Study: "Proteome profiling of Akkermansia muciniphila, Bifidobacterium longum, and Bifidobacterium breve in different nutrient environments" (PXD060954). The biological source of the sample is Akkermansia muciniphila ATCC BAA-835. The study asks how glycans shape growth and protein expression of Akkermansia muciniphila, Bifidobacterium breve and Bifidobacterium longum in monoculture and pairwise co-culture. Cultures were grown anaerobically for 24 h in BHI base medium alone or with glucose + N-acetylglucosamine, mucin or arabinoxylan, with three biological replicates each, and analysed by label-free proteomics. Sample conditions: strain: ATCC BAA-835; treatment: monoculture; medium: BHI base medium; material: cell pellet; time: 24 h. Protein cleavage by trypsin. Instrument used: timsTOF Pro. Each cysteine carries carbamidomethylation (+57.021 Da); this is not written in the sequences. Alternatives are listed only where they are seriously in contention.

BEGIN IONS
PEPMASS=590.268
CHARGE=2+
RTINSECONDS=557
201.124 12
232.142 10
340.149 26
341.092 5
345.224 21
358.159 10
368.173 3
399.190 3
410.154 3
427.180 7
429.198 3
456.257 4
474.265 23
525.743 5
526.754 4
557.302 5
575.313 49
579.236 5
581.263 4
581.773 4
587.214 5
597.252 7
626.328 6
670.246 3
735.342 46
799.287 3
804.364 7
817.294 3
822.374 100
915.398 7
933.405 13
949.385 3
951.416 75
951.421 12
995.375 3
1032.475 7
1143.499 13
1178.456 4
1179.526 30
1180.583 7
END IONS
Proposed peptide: EVESCTELGR
Chance of being right: 99%
Could also be: none
Formula: C46H78N14O20S; Intensity explained: 71%; Protein match: Adenylate kinase (adk, B2UQN1); Taxon: Akkermansia muciniphila; Neutral mass: 1178.521 Da
Ion assignments: 201.124 a2, 232.142 y2, 340.149 b3-H2O, 345.224 y3, 358.159 b3, 368.173 y6^2, 427.180 b4-H2O, 456.257 y4-H2O, 474.265 y4, 525.743 y9^2, 557.302 y5-H2O, 575.313 y5, 581.263 p-H2O^2, 587.214 b5-H2O, 735.342 y6, 804.364 y7-H2O, 817.294 b7-H2O, 822.374 y7, 933.405 y8-H2O, 951.421 y8, 1032.475 y9-H2O, 1179.526 p